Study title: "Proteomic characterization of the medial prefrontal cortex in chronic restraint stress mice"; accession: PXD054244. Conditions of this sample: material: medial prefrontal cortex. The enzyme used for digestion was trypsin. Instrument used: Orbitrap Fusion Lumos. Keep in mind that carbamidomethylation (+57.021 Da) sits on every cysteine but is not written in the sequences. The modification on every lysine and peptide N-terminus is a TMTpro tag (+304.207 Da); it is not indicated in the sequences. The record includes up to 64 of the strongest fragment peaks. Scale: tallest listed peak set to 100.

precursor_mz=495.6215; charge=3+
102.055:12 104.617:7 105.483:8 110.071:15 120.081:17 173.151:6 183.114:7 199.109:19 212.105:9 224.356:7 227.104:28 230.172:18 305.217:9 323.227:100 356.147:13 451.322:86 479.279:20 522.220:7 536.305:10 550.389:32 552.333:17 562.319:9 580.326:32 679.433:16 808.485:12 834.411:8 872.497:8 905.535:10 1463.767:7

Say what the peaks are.
- y1 +K, 451.32
- y2 +V, 550.39
- y3 +E, 679.43
- y4 +E, 808.49
- y5 +P, 905.54
- b2 +SS, 479.28
- b3 +T, 580.33
- b3-H2O, 562.32
- a3, 552.33
- int. TP, 199.11
- int. PE, 227.10
- int. PEE, 356.15
- immonium E, 102.06
- intact tag, 305.22

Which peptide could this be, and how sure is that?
{"SSTPEEVK": 0.99}